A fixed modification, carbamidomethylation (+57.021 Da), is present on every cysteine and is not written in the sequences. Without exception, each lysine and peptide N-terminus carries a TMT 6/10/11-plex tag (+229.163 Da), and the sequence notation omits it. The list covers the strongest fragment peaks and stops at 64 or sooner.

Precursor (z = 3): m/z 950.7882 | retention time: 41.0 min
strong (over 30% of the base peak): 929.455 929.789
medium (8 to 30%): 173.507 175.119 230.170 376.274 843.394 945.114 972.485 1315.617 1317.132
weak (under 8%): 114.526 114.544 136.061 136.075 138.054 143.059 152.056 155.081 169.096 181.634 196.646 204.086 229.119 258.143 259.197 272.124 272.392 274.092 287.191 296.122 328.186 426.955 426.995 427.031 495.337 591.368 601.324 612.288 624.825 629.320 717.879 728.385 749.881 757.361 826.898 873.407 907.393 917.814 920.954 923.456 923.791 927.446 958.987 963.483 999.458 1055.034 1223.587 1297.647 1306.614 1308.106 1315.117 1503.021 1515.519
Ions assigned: 175.12 (y1+), 907.39 (y9+), 749.88 (y12++), 287.19 (b1+), 629.32 (b4+), 728.39 (b5+), 972.49 (b13++), 843.39 (y9-CH4SO+), 717.88 (y12-CH4SO++), 612.29 (b4-NH3+), 963.48 (b13-H2O++), 259.20 (a1+), 601.32 (a4+), 929.46 (prec-CH4SO+++), 945.11 (prec-NH3+++), 136.08 (immonium Y), 230.17 (whole tag), 929.79 (prec-CH4SO+++ isotope)
Proposed sequence: GNNNVMSNYEAYKPSTGAM(ox)GDR
P(correct): 90%
Modified residues: oxidation on M19; Backbone bonds with an ion: 6 of 21; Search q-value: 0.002; Taxon: Homo sapiens; Stretches of unproven order: M6-E10, A11-K13, P14-D21

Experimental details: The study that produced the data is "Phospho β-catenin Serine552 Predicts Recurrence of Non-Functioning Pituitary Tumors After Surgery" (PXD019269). Organism: Homo sapiens. Conditions of this sample: material: pituitary tumour tissue; clinical group: non-functioning pituitary tumour; extract: TiO2 phosphopeptide enrichment; tmt channels: non-invasive/non-recurrent (126), invasive (127, 129), recurrent (130); fraction: bRPLC fraction 7. The protein sample was treated with trypsin for digestion. The instrument was LTQ Orbitrap, and the fragmentation method was HCD.